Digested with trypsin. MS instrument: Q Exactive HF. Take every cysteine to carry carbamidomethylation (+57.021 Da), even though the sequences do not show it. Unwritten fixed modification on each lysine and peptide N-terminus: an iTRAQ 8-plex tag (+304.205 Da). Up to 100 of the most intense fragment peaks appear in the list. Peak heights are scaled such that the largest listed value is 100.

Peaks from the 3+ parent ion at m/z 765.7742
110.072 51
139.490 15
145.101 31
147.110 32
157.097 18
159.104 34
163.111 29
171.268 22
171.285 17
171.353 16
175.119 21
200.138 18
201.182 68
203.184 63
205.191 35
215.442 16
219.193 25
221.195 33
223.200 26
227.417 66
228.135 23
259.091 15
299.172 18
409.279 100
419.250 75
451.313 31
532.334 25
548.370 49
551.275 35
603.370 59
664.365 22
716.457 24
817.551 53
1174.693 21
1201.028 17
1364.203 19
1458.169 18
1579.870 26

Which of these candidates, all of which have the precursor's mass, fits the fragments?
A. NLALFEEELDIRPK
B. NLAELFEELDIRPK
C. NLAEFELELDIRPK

(A)
b and y ions with a match: 10 for A, 8 for B and 8 for C.

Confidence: 99%
Fragment ions:
409.279  y4(2+)
419.250  b1
451.313  y1
532.334  b2
548.370  y2
603.370  b3
716.457  b4
817.551  y4
1174.693  y7
1579.870  y10